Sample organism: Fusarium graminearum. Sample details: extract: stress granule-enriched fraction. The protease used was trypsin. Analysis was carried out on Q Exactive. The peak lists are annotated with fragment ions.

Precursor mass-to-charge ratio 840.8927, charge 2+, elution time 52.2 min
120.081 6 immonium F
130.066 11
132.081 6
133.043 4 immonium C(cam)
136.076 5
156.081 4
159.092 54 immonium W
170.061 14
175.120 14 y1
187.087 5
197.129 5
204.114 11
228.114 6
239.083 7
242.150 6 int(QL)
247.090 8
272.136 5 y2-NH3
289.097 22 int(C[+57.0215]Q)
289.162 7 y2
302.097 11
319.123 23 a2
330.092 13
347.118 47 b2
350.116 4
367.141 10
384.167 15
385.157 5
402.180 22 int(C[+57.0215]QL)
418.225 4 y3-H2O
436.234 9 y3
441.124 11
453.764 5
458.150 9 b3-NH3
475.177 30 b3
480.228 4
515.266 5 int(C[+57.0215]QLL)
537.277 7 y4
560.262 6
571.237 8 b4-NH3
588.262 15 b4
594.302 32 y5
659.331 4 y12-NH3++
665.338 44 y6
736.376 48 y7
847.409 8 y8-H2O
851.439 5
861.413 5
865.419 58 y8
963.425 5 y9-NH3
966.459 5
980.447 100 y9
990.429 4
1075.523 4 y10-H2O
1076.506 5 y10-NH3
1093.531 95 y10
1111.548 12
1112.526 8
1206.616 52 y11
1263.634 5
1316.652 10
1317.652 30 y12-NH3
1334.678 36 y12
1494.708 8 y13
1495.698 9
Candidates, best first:
1) WC[+57.0215]QLLDEAAGTFNR (high, 99%)
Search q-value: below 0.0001; Precursor neutral mass: 1679.771 Da